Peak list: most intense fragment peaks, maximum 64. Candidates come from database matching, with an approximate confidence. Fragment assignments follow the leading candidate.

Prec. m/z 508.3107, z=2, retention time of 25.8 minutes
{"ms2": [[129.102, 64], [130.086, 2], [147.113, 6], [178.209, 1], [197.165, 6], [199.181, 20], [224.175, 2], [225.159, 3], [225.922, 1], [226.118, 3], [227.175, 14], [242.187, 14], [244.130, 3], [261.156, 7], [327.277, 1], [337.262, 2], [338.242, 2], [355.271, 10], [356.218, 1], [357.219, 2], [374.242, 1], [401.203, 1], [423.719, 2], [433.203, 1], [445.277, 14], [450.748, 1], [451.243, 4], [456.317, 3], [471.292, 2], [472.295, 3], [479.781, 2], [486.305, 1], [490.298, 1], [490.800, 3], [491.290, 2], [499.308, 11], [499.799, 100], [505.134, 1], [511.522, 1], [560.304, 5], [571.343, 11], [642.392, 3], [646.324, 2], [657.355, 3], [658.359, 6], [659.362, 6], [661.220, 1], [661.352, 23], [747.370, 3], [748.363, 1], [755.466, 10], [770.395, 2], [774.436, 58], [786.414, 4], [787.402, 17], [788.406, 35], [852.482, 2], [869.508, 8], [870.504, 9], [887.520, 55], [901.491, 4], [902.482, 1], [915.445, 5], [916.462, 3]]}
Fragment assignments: 147.113 = y1 +K; 261.156 = y2 +N; 374.242 = y3 +L; 445.277 = y4 +A; 560.304 = y5 +D; 661.352 = y6 +T; 774.436 = y7 +I; 887.520 = y8 +L; 242.187 = b2 +KL; 355.271 = b3 +I; 456.317 = b4 +T; 571.343 = b5 +D; 755.466 = b7 +AL; 869.508 = b8 +N; 129.102 = y1-H2O; 130.086 = y1-NH3; 244.130 = y2-NH3; 224.175 = b2-H2O; 225.159 = b2-NH3; 337.262 = b3-H2O; 338.242 = b3-NH3; 852.482 = b8-NH3; 327.277 = a3; 499.308 = p-H2O^2; 499.799 = p-NH3^2; 199.181 = int(LI-CO); 227.175 = int(LI); 401.203 = int(ITDA); 870.504 = b8 M+1
Putative IDs:
1. KLITDALNK (99%)
PTMs: none; Molecular formula: C45H82N12O14; Share of listed intensity explained: 77%; Precursor neutral mass: 1014.607 Da; Stretches of unproven order: none

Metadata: Sample conditions: run type: standard. Fragmentation = HCD. Sample: chemically synthesised peptides.